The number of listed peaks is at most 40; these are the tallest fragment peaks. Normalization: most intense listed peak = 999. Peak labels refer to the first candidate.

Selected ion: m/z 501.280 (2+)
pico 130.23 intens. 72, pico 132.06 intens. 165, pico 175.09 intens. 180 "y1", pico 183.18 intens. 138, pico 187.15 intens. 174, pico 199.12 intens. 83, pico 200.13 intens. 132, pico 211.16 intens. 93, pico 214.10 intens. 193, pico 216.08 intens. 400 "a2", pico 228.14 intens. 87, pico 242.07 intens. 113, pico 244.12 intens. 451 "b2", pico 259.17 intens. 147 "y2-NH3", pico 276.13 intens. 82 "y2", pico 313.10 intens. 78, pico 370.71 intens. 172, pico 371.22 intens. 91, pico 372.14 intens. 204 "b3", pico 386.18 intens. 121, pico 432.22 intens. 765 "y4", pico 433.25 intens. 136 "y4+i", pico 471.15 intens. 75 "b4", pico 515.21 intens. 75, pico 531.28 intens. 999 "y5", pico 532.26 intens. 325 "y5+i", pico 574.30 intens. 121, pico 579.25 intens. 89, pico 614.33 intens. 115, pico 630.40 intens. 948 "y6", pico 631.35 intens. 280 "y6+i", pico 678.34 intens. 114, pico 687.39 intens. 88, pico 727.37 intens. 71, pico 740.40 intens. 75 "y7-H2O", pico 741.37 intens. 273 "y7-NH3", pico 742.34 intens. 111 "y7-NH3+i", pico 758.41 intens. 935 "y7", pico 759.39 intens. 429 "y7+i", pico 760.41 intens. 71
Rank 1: GWQVVGVTR
Confidence: 99%
Theoretical neutral mass: 1000.5454 Da | Bonds covered: 6 of 8 | Protein's organism: Trichodesmium erythraeum | Observed mass: 1000.545 Da

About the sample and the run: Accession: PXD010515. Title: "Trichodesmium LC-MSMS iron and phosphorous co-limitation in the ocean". Organism: Trichodesmium erythraeum IMS101. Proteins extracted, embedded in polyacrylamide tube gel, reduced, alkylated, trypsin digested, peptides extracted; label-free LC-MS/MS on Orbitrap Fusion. Conditions of this sample: strain: IMS101. Cleaved with trypsin. Note that the instrument was Orbitrap Fusion. The fragment scans are low resolution (about ±0.5 m/z).